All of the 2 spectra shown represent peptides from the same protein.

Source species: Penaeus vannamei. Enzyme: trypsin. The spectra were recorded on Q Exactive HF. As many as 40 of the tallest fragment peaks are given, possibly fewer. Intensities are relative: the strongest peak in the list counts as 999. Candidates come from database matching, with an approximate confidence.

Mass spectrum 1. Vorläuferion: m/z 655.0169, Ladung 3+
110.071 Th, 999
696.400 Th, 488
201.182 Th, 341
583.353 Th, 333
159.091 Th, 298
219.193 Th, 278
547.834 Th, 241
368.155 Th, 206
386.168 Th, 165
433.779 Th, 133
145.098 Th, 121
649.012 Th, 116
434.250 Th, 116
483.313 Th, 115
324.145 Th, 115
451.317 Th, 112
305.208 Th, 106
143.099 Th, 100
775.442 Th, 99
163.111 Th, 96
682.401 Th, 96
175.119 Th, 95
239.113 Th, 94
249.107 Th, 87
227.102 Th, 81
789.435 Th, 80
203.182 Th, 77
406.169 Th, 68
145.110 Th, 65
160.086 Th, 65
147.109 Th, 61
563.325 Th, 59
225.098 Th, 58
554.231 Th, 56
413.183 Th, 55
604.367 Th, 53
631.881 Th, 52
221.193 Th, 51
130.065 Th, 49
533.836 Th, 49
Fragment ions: y2 249.107; y3 386.168; b1 434.250; b2(2+) 433.779; b3(2+) 483.313; b4(2+) 547.834; b5(2+) 583.353; b6(2+) 631.881; b7(2+) 696.400; b8(2+) 789.435; y3-18 368.155; y4-18 554.231; precursor-18(3+) 649.012; internal-PE 227.102; internal-HT 239.113; internal-WH 324.145; internal-PEW 413.183; imm H 110.071; imm W 159.091
Plausible peptides:
* (+304.21)-EK(+304.21)VEAPEWHTE | 99%

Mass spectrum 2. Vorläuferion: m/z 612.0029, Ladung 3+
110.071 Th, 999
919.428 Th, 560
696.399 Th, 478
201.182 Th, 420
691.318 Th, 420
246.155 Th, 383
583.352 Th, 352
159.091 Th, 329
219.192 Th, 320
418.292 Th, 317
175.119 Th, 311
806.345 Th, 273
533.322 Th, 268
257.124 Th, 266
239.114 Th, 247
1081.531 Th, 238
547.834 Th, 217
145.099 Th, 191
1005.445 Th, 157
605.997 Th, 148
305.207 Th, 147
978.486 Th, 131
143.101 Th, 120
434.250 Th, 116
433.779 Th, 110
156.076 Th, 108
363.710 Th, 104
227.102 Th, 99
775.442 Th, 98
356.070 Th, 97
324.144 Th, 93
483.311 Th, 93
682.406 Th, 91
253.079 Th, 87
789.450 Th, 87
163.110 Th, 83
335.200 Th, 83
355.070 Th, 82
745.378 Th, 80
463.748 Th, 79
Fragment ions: y2 257.124; b1 434.250; b2(2+) 433.779; b3(2+) 483.311; b4(2+) 547.834; b5(2+) 583.352; b7(2+) 696.399; y2-18 239.114; precursor-18(3+) 605.997; imm H 110.071; imm W 159.091
Plausible peptides:
* (+304.21)-EK(+304.21)VEAPEWHT | 99%

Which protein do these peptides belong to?
RNA helicase (C7M84_010856, A0A423T2W4).

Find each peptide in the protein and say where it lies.
EKVEAPEWHT (904-913), EKVEAPEWHTE (904-914).

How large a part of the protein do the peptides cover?
They cover 1% of the protein, 11 of its 915 residues.